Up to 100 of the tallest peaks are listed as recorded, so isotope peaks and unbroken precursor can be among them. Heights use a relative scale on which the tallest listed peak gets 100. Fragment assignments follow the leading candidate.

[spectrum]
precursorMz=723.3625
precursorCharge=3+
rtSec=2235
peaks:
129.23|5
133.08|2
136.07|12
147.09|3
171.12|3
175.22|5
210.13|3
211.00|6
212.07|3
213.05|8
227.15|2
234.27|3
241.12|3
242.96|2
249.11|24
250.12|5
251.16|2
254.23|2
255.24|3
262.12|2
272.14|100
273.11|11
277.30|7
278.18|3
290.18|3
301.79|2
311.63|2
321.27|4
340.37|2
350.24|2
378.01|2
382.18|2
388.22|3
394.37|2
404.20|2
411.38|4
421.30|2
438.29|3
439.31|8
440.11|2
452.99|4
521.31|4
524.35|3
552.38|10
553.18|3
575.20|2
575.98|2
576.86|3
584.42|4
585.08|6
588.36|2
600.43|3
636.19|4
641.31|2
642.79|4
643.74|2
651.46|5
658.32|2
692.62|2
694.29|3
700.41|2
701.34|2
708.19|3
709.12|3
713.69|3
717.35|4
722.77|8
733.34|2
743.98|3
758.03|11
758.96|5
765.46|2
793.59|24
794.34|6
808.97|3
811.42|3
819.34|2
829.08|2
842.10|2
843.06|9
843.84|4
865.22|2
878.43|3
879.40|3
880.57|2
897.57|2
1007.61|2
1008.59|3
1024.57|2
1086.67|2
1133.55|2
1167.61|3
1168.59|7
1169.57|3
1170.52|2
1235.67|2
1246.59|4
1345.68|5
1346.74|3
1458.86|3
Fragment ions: 136.07 -> immonium Y, 171.12 -> b2, 175.22 -> y1, 254.23 -> y2-H2O, 255.24 -> y2-NH3, 272.14 -> y2, 439.31 -> b4, 552.38 -> b5, 553.18 -> b5 13C, 651.46 -> b6, 758.03 -> b13^2, 793.59 -> b14^2, 808.97 -> y14^2, 811.42 -> b7, 843.06 -> b15^2
Candidates:
1) VAMHLVC[+57.0215]PSRYEAAVPDPR (high, 99%)
Formula: C94H150N28O27S2 | Matched intensity: 41% | Backbone bonds with an ion: 10 of 18 | From protein: Beta-1,4-glucuronyltransferase 1 (B4GAT1, O43505) | Protein positions: 153-171 | Organism: Homo sapiens | Neutral mass: 2167.066 Da | Residues whose order the peaks leave open: V1-A2, M3-H4, P8-A13, P16-D17

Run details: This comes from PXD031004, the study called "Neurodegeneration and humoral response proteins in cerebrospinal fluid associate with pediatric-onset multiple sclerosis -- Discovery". Species sampled: Homo sapiens. Conditions of this sample: material: cerebrospinal fluid; time: first demyelinating attack. For digestion, trypsin was used. Instrument used: Orbitrap Fusion. Fragment masses are of low resolution, good to about 0.5 m/z.